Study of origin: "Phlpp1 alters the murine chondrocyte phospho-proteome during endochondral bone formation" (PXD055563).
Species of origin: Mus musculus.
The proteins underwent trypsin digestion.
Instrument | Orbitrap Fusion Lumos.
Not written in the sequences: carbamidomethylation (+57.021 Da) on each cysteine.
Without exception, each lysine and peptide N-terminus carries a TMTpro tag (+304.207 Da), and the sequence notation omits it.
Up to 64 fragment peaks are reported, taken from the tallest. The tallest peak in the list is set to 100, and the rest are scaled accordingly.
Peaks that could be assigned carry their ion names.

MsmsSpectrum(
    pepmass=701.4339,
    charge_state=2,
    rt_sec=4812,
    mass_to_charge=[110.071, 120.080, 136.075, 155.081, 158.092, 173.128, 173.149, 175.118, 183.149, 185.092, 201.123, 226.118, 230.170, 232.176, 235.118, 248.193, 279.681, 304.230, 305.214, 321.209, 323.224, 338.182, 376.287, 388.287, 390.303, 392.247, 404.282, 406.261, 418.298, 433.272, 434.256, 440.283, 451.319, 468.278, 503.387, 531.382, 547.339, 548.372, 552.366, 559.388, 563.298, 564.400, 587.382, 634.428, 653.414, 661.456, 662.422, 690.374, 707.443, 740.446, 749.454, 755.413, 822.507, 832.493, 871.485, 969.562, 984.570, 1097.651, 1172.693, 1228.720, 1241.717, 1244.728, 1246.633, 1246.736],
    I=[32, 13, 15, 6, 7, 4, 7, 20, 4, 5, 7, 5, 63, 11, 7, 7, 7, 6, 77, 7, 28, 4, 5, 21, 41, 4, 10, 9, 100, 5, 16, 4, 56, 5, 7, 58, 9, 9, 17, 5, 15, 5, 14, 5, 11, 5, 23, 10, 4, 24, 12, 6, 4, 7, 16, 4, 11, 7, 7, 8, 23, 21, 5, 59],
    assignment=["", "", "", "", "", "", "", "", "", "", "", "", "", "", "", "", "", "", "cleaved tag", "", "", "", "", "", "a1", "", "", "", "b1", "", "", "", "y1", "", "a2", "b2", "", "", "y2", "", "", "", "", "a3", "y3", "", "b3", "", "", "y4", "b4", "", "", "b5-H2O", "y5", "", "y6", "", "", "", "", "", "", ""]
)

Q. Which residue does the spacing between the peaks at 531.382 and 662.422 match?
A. A difference of 131.040 is observed; it matches methionine (M), residue mass 131.040.

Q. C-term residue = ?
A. That is lysine (K).

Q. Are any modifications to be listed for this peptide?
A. Nope.

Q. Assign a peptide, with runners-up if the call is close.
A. LLMSTTK - 99%